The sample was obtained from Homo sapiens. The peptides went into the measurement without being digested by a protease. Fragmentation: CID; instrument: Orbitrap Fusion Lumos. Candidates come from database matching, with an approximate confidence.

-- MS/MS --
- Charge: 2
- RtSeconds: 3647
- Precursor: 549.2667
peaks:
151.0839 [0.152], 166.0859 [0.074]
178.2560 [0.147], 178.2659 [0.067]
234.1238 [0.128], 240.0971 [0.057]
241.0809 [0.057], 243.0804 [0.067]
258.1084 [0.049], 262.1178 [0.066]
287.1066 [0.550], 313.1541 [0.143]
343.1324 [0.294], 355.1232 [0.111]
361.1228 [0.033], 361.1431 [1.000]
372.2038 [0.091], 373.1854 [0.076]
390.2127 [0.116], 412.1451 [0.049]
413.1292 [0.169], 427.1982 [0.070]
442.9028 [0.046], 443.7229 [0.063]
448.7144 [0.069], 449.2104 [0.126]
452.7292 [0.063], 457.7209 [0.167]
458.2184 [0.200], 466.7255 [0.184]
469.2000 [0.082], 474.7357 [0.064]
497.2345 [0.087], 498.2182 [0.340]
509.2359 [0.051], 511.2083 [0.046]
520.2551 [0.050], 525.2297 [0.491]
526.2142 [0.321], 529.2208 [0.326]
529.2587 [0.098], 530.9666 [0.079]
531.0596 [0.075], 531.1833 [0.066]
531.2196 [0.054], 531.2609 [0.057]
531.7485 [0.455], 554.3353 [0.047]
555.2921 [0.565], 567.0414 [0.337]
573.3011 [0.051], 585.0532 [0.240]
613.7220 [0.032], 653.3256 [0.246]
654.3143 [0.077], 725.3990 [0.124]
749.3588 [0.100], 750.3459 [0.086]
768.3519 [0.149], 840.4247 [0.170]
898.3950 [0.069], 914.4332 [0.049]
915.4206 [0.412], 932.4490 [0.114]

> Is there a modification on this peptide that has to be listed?
No, nothing to report.

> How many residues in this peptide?
The peptide has 9 residues.

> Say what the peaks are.
* 166.09 = y1
* 234.12 = int NF-CO
* 240.10 = b2-H2O
* 241.08 = b2-NH3
* 258.11 = b2
* 262.12 = int NF
* 313.15 = y2
* 355.12 = b3-H2O
* 390.21 = int KNF
* 412.15 = b4-H2O
* 413.13 = b4-NH3
* 427.20 = y3
* 457.72 = b8-H2O^2+
* 458.22 = b8-NH3^2+
* 466.73 = b8^2+
* 525.23 = b5-H2O
* 526.21 = b5-NH3
* 555.29 = y4
* 653.33 = b6-H2O
* 654.31 = b6-NH3
* 725.40 = y6
* 768.35 = b7-NH3
* 840.42 = y7
* 914.43 = b8-H2O
* 915.42 = b8-NH3
* 932.45 = b8

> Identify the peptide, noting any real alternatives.
QEDGIKNFF - 0.99

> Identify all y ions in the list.
y1, y2, y3, y4, y6 and y7.

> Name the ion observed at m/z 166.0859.
m/z 166.0859 is labelled y1, which refers to the last residue (F), charge 1+.

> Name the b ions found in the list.
b2 and b8.